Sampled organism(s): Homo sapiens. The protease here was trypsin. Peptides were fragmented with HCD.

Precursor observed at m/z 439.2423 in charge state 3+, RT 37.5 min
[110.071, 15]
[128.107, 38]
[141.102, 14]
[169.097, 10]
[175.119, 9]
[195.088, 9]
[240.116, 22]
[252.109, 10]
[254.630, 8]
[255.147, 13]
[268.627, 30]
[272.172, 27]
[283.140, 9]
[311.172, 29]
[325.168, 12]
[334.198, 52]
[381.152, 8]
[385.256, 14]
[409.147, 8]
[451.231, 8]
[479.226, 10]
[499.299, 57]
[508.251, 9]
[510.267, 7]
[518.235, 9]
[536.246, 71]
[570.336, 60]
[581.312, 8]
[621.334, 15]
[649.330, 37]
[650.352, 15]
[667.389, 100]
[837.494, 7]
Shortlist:
  (+42.01)-LEGHGLPANLPR	confident, 99%
Modifications: acetylation on the N-terminus
Elemental formula: C58H94N18O17
Matched intensity: 90%
Cleavages seen: 8 of 11
Protein match: EH domain-containing protein 2 (EHD2, Q9NZN4)
Species: Homo sapiens
Order not shown by the fragments: L1-H4
Fragment annotation: [(175.12, "y1"), (272.17, "y2"), (385.26, "y3"), (499.30, "y4"), (570.34, "y5"), (667.39, "y6"), (334.20, "y6 2+"), (837.49, "y8"), (479.23, "b4"), (240.12, "b4 2+"), (536.25, "b5"), (268.63, "b5 2+"), (649.33, "b6"), (325.17, "b6 2+"), (255.15, "y2-NH3"), (518.24, "b5-H2O"), (128.11, "a1"), (451.23, "a4"), (508.25, "a5"), (621.33, "a6"), (141.10, "int(PA-CO)"), (169.10, "int(PA)"), (195.09, "int(GH)"), (252.11, "int(GHG)"), (283.14, "int(PAN)"), (381.15, "int(EGHG)"), (110.07, "imm. H")]